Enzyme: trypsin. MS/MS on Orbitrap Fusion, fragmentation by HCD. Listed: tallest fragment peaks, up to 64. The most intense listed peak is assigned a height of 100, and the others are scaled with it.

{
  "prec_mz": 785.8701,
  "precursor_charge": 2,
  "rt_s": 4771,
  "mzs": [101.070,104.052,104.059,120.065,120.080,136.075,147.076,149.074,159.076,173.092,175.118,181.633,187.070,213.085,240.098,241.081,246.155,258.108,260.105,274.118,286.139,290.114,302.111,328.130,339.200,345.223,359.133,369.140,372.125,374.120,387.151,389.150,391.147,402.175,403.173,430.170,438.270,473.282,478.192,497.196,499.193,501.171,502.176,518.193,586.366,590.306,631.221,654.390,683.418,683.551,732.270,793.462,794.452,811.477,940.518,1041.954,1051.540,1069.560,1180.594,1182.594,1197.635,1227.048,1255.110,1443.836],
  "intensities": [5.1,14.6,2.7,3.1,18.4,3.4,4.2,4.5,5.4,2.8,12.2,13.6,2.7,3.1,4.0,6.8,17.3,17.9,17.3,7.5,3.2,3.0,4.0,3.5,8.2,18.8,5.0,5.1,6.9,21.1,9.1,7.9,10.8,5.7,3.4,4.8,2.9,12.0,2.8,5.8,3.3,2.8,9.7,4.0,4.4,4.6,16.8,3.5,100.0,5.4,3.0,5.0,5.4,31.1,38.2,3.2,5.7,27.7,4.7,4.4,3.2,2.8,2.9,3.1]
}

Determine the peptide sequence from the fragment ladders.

Given a precursor m/z of 785.8701 and a charge of 2+, the neutral mass equals 1569.726 Da.

Here is the y series, read from the C-terminus and starting from water plus a proton (19.018):
y1 175.118: +156.100 = R
y2 246.155: +71.037 = A
y3 345.223: +99.068 = V
y4 473.282: +128.059 = Q
y5 586.366: +113.084 = L/I
y6 683.418: +97.052 = P
y7 811.477: +128.059 = Q
y8 940.518: +129.041 = E
y9 1069.560: +129.042 = E
From the final y ion to the whole peptide (MH+): 501.17 = a gap that this step does not resolve

b series from the N-terminal end, starting value H+ (1.007):
b? 374.120: +373.113 = a gap that this step does not resolve
b? 502.176: +128.056 = Q
b? 631.221: +129.045 = E

That gives {373.113}QEEQPLQVAR; these steps do not settle the rest. L is written for L/I.

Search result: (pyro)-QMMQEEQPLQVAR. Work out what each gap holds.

373.113 Da is (pyro)-QMM, whose residues add up to 373.113.
Peptide mass: 1569.728 Da (calculated).

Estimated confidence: confident
Fragment matches:
175.118	y1 +R
246.155	y2 +A
345.223	y3 +V
473.282	y4 +Q
586.366	y5 +L
683.418	y6 +P
811.477	y7 +Q
940.518	y8 +E
1069.560	y9 +E
374.120	b3 +(pyro)-QMM
502.176	b4 +Q
631.221	b5 +E
794.452	y7-NH3
1180.594	y10-NH3
590.306	y10-H2O++
240.098	internal QE-H2O
258.108	internal QE
260.105	internal MQ
339.200	internal QPL
369.140	internal QEE-H2O
387.151	internal QEE
389.150	internal MQE
391.147	internal MMQ
438.270	internal PLQV
518.193	internal MQEE
101.070	imm Q
104.052	imm M